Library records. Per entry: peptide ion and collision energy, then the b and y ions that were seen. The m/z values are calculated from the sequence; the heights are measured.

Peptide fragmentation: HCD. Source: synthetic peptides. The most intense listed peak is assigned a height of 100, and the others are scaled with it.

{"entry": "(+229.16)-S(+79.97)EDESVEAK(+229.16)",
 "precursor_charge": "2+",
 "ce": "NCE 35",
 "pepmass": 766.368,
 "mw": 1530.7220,
 "mz_array": [376.276,397.169,446.253,447.313,576.355,641.238,675.424,762.456,770.281,891.498,1006.525,1085.424,1135.568],
 "intensity_array": [87,36,12,100,71,45,26,59,22,75,40,15,23],
 "ion": ["y(1)","b(1)","y(6)(2+)","y(2)","y(3)","b(3)","y(4)","y(5)","b(4)","y(6)","y(7)","b(7)","y(8)"]}

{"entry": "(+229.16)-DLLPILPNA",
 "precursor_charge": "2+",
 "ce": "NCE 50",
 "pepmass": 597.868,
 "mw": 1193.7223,
 "mz_array": [204.098,301.151,345.197,458.281,571.365,668.418,781.502],
 "intensity_array": [21,25,100,82,71,14,4],
 "ion": ["y(2)","y(3)","b(1)","b(2)","b(3)","b(4)","b(5)"]}

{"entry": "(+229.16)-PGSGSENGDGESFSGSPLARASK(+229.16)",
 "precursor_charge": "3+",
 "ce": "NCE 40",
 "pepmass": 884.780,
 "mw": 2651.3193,
 "mz_array": [376.276,384.244,463.308,471.276,486.314,528.298,534.345,558.340,601.856,615.330,675.391,718.907,744.373,811.939,858.415,897.963,915.437,954.984,971.620,1030.464,1058.652,1087.485,1091.532,1115.673,1135.048,1202.705,1216.528,1303.560,1349.774,1436.806,1622.870],
 "intensity_array": [40,23,42,31,22,22,54,7,18,29,13,36,27,95,32,10,14,19,35,100,12,20,8,21,13,38,34,19,13,18,19],
 "ion": ["y(1)","b(2)","y(2)","b(3)","y(7)(2+)","b(4)","y(3)","y(9)(2+)","y(10)(2+)","b(5)","y(11)(2+)","y(12)(2+)","b(6)","y(14)(2+)","b(7)","y(16)(2+)","b(8)","y(17)(2+)","y(7)","b(9)","y(8)","b(10)","y(20)(2+)","y(9)","y(21)(2+)","y(10)","b(11)","b(12)","y(11)","y(12)","y(14)"]}

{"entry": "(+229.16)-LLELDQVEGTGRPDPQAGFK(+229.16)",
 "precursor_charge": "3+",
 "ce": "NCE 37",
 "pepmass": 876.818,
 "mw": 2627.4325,
 "mz_array": [343.254,376.276,456.338,523.344,580.366,651.403,730.396,770.930,813.492,844.452,876.514,876.970,908.481,941.551,1088.594,1143.600],
 "intensity_array": [12,4,3,1,3,2,2,2,5,1,100,18,3,2,1,1],
 "ion": ["b(1)","y(1)","b(2)","y(2)","y(3)","y(4)","y(12)(2+)","b(12)(2+)","b(5)","y(14)(2+)","y(6)","b(14)(2+)","y(15)(2+)","b(6)","y(8)","y(19)(2+)"]}

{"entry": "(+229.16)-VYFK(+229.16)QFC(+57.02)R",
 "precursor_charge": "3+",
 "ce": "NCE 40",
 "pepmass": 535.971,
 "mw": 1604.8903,
 "mz_array": [175.119,329.239,335.150,482.218,484.271,492.302,498.818,557.805,562.847,610.277,636.381,639.337,967.534,1114.603],
 "intensity_array": [100,72,15,18,6,69,90,19,67,16,21,66,17,11],
 "ion": ["y(1)","b(1)","y(2)","y(3)","y(5)(2+)","b(2)","b(4)(2+)","y(6)(2+)","b(5)(2+)","y(4)","b(6)(2+)","y(7)(2+)","y(5)","y(6)"]}

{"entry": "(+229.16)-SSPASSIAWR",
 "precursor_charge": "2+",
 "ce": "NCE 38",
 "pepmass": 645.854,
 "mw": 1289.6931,
 "mz_array": [175.119,317.202,360.195,361.198,404.234,432.235,444.240,545.319,572.324,632.352,659.356,719.383,746.388,790.421,859.472,887.473,930.509,974.505,1116.589],
 "intensity_array": [100,51,1,10,48,9,2,6,14,7,16,8,46,4,21,30,29,16,8],
 "ion": ["y(1)","b(1)","y(6)(2+)","y(2)","b(2)","y(3)","y(8)(2+)","y(4)","b(4)","y(5)","b(5)","y(6)","b(6)","y(7)","b(7)","y(8)","b(8)","y(9)","b(9)"]}

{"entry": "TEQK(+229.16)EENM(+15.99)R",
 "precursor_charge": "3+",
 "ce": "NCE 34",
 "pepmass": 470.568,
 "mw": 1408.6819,
 "mz_array": [175.119,231.098,322.154,358.711,359.156,423.232,436.197,526.274,565.240,590.303,654.824,694.282,716.414],
 "intensity_array": [5,42,4,7,5,1,20,56,20,100,14,23,1],
 "ion": ["y(1)","b(2)","y(2)","b(4)(2+)","b(3)","b(5)(2+)","y(3)","y(6)(2+)","y(4)","y(7)(2+)","y(8)(2+)","y(5)","b(4)"]}